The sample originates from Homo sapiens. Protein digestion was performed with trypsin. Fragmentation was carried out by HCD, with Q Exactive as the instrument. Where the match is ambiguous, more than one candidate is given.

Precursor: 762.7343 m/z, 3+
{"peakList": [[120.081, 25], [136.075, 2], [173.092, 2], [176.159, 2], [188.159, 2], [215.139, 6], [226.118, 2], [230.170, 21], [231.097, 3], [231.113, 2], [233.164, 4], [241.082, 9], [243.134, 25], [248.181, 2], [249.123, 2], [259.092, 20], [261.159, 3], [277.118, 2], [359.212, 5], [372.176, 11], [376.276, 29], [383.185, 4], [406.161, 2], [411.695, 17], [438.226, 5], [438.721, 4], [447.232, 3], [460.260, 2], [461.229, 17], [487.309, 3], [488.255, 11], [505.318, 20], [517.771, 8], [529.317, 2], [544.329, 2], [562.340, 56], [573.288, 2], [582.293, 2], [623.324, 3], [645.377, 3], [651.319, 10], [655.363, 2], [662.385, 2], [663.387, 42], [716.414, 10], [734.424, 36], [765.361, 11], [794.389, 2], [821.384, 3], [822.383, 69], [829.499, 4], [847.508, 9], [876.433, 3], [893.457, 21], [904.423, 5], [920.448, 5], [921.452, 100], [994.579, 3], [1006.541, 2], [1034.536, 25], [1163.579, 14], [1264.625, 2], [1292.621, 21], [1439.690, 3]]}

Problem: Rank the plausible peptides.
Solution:
1. (+229.16)-EEYNGVIEEFLATGEK(+229.16): near certain

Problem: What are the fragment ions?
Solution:
- 376.28: y1
- 505.32: y2
- 562.34: y3
- 663.39: y4
- 734.42: y5
- 847.51: y6
- 994.58: y7
- 359.21: b1
- 488.26: b2
- 651.32: b3
- 765.36: b4
- 822.38: b5
- 921.45: b6
- 1034.54: b7
- 1163.58: b8
- 1292.62: b9
- 1439.69: b10
- 487.31: y2-H2O
- 544.33: y3-H2O
- 645.38: y4-H2O
- 716.41: y5-H2O
- 829.50: y6-H2O
- 904.42: b6-NH3
- 460.26: a2
- 623.32: a3
- 794.39: a5
- 893.46: a6
- 1006.54: a7
- 1264.63: a9
- 173.09: internal AT
- 215.14: internal IE-CO
- 231.10: internal EE-CO
- 233.16: internal FL-CO
- 241.08: internal EE-H2O
- 243.13: internal IE
- 249.12: internal EF-CO
- 259.09: internal EE
- 261.16: internal FL
- 277.12: internal EF
- 372.18: internal IEE
- 406.16: internal EEF
- 120.08: immonium F
- 136.08: immonium Y
- 230.17: tag ion

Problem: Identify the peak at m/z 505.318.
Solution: The ion observed at m/z 505.318 is y2. It represents the last 2 residues (EK), charge 1+.

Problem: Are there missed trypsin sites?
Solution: It has none.

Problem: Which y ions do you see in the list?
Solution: y1, y2, y3, y4, y5, y6 and y7.